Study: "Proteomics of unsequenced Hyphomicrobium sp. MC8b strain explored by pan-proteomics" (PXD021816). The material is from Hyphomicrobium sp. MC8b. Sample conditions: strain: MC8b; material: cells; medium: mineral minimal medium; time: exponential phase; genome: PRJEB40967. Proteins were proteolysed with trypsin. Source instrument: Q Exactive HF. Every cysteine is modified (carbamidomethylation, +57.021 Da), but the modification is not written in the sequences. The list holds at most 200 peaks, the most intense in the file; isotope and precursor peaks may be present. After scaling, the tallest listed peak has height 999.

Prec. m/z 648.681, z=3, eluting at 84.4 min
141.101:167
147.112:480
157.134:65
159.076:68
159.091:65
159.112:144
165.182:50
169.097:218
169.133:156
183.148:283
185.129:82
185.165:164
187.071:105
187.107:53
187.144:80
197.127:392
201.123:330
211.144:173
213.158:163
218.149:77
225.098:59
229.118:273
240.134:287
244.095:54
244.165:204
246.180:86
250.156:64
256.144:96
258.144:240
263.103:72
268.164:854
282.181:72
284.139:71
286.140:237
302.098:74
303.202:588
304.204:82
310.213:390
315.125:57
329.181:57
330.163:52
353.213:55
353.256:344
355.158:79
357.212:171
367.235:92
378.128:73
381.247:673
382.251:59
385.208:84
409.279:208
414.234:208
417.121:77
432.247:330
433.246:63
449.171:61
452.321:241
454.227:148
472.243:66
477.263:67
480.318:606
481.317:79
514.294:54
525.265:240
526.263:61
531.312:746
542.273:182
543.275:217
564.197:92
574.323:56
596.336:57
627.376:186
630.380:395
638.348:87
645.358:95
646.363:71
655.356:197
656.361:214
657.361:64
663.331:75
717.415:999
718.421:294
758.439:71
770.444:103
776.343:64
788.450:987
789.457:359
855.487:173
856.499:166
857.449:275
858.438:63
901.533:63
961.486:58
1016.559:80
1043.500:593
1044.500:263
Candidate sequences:
  APVIVFDDADIASVVEGVK | 99%
Calculated mass: 1943.0252 Da
Bond coverage: 16 of 18
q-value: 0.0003
Fragment assignments: 141.101 a2, 147.112 y1, 157.134 internal IA-CO, 159.076 internal AS, 159.112 internal SV-CO, 169.097 b2, 169.133 internal PV-CO, 185.129 internal IA, 185.165 internal VI-CO, 187.071 internal DA, 187.107 internal SV, 197.127 internal PV, 201.123 internal DI-CO, 213.158 internal VI, 229.118 internal DI, 240.134 internal ASV-H2O, 246.180 y2, 250.156 b3-H2O, 258.144 internal ASV, 263.103 internal FD, 268.164 b3, 286.140 internal VEG, 302.098 internal DDA, 303.202 y3, 304.204 y3 isotope, 310.213 internal PVI, 353.256 a4, 357.212 internal ASVV, 378.128 internal FDD, 381.247 b4, 382.251 b4 isotope, 385.208 internal VVEG, 409.279 internal PVIV, 414.234 y4-H2O, 417.121 internal DDAD, 432.247 y4, 433.246 y4 isotope, 452.321 a5, 480.318 b5, 481.317 b5 isotope, 531.312 y5, 627.376 b6, 630.380 y6, 717.415 y7, 718.421 y7 isotope, 770.444 y8-H2O, 788.450 y8, 789.457 y8 isotope, 857.449 b8, 901.533 y9, 1016.559 y10, 1043.500 b10, 1044.500 b10 isotope